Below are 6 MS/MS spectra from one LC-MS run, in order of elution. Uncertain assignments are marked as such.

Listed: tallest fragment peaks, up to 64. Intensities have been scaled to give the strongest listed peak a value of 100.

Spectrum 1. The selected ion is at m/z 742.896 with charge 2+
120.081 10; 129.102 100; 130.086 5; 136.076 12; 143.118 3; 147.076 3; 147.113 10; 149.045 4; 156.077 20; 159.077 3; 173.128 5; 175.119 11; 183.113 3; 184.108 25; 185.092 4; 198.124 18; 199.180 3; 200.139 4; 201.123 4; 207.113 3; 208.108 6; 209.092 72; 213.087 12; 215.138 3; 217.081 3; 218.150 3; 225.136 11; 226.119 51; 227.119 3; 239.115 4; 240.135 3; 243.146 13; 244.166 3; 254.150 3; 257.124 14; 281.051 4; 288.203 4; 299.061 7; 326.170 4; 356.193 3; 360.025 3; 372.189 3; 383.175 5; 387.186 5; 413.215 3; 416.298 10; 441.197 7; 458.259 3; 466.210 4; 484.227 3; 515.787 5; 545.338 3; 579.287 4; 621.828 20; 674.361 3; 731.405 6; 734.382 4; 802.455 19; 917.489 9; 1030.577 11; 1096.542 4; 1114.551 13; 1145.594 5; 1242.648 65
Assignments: y1-18 = 129.102; y1-17 = 130.086; y1 = 147.113; b2-18 = 225.136; b2-17 = 226.119; b2-17 iso1 = 227.119; b2 = 243.146; PDI internal = 326.170; y3 = 416.298; PDID internal = 441.197; y8^2+ = 515.787; y4 = 545.338; y10^2+ = 621.828; precursor-17^2+ = 734.382; y6 = 802.455; y7 = 917.489; y8 = 1030.577; y9 = 1145.594; y10 = 1242.648
Assignment: NKPDIDAWELRK (firm)
Source protein: Cytochrome c oxidase subunit 5A, mitochondrial (Cox5a, P12787) | Residues: 57-68 | Organism: Mus musculus | Order taken from the database: N1-K2, A7-W8, L10-R11

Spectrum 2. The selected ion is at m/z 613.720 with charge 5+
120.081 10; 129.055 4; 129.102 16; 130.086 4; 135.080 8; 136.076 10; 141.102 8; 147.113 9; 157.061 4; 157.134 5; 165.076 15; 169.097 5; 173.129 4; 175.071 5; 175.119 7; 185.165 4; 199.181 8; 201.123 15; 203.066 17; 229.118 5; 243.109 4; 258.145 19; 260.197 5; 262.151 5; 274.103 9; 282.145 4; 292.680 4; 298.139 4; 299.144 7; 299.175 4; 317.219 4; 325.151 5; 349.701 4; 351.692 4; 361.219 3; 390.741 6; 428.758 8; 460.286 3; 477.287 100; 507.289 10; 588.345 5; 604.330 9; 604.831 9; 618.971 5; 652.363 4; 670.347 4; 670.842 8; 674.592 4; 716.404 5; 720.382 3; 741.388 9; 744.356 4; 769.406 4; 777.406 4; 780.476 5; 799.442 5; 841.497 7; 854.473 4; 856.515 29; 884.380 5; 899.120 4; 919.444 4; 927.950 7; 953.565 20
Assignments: y1 = 175.119; b3 = 258.145; y2 = 262.151; y6-18^2+ = 349.701; y3 = 361.219; y4 = 460.286; y5 = 588.345; y16^3+ = 618.971; y11^2+ = 670.842; y6 = 716.404; y12^2+ = 720.382; y13^2+ = 777.406; y16-17^2+ = 919.444; y16^2+ = 927.950
Assignment: SGLLAGDRLVEVN(+0.98)GENVEKETHQQVVSR (fair)

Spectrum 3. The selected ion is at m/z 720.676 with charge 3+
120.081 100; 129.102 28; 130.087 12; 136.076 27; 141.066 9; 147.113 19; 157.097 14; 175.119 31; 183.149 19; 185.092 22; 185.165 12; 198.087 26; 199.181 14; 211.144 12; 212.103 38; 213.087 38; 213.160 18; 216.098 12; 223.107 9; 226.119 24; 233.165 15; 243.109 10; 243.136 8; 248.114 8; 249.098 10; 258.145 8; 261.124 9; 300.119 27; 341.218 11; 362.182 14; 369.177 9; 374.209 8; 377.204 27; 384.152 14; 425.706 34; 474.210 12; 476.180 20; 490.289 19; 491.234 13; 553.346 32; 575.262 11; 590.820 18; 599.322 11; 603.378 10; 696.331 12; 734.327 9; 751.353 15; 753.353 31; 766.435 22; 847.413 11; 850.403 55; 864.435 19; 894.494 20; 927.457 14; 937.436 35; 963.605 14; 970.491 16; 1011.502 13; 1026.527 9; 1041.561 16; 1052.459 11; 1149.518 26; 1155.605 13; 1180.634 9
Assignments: F immonium = 120.081; Y immonium = 136.076; SP-28 internal = 157.097; y1 = 175.119; SP internal = 185.092; GGT-18 internal = 198.087; PGG internal = 212.103; PD internal = 213.087; GGT internal = 216.098; y3^2+ = 226.119; b2-18 = 248.114; b2-17 = 249.098; y4-17^2+ = 261.124; PDS internal = 300.119; PYI internal = 374.209; y8^2+ = 425.706; b4-17 = 474.210; b4 = 491.234; y11^2+ = 575.262; PQPYI internal = 599.322; y6 = 696.331; b6-17 = 734.327; b6 = 751.353; y7 = 753.353; b7-17 = 847.413; y8 = 850.403; b7 = 864.435; y9 = 937.436; b8 = 1011.502; y10 = 1052.459; y11 = 1149.518
Assignment: QHPQPYIFPDSPGGTSFER (firm)
Source protein: NADH dehydrogenase [ubiquinone] 1 beta subcomplex subunit 9 (Ndufb9, Q9CQJ8) | Residues: 75-93 | Organism: Mus musculus | Order taken from the database: Q1-Q4, P5-Y6, G14-S16, F17-E18

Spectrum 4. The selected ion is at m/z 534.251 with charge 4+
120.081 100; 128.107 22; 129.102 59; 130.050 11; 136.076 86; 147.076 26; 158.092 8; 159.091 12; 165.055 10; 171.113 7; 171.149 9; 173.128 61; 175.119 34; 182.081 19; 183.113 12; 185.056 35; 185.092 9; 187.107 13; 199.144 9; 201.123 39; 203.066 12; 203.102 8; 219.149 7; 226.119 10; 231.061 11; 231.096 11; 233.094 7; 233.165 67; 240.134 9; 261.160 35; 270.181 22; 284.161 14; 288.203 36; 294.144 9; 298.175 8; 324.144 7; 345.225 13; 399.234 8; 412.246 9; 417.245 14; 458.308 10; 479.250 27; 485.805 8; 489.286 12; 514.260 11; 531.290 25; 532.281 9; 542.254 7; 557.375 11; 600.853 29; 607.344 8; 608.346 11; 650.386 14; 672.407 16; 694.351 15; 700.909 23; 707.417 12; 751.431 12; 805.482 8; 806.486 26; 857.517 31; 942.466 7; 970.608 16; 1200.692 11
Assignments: F immonium = 120.081; Y immonium = 136.076; y1-17 = 158.092; W immonium = 159.091; y1 = 175.119; a2 = 203.066; b2 = 231.061; y2 = 288.203; y3-18 = 399.234; y3 = 417.245; y4-17 = 514.260; y4 = 531.290; y5 = 694.351; y7 = 942.466
Assignment: DDMEKIWHHTFYNELR (good)
Order taken from the database: M3-H9, T10-F11

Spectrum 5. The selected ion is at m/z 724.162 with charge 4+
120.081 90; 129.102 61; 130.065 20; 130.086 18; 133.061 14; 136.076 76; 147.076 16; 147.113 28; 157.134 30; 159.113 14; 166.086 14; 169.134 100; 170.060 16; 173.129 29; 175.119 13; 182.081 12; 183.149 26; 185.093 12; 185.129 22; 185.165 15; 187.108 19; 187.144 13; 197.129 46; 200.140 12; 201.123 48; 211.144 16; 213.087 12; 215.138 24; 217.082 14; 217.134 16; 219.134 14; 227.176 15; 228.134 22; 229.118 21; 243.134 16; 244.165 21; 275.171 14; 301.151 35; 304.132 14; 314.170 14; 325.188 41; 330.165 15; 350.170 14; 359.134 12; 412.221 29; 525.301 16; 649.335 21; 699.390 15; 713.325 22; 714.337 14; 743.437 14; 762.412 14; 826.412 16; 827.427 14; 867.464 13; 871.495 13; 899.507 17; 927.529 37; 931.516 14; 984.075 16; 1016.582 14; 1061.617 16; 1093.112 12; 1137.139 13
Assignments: F immonium = 120.081; y1-18 = 129.102; y1-17 = 130.086; Y immonium = 136.076; y1 = 147.113; a2 = 169.134; b2 = 197.129; y2-18 = 200.140; y2-17 = 201.123; y3 = 275.171; PVQ internal = 325.188; QVSP internal = 412.221; y7-64 = 649.335; y7 = 713.325; y8-64 = 762.412; y8 = 826.412; y16^2+ = 867.464; y20^2+ = 1093.112
Assignment: VPPVQVSPLIKFGRYSALIIGM(+15.99)AYGAK picked at isotope +2 (good)
Source protein: ATP synthase F(0) complex subunit e, mitochondrial (Atp5me, Q06185) | Residues: 2-28 | Organism: Mus musculus | Order taken from the database: V1-P2, P3-S7, P8-K11, F12-I19, G21-Y24, G25-A26

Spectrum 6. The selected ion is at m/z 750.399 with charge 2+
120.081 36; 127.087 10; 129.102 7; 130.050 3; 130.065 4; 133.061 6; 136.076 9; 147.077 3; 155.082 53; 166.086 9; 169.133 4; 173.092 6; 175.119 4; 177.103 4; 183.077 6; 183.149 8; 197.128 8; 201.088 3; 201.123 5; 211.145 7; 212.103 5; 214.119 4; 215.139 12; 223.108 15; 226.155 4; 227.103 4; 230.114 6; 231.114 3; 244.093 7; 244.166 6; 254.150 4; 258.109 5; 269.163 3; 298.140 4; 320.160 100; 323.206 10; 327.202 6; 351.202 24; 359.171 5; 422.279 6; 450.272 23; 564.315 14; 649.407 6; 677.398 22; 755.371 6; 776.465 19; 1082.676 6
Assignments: F immonium = 120.081; y1 = 166.086; a2 = 173.092; b2-18 = 183.077; b2 = 201.088; y2 = 223.108; a3 = 230.114; PGV internal = 254.150; b3 = 258.109; y3 = 320.160; VNI internal = 327.202; PPGV internal = 351.202; PPGVV internal = 450.272; PPGVVN internal = 564.315; b8 = 755.371
Assignment: EAGFPPGVVNIVPGF (fair)

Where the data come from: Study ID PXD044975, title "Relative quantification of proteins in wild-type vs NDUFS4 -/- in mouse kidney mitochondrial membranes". Sample organism: Mus musculus. The sample: material: kidney mitochondrial membranes; genotype: wild type; health: healthy; time: age 4-5 weeks. Protein digestion was performed with trypsin. Data were collected with HCD fragmentation on Q Exactive HF.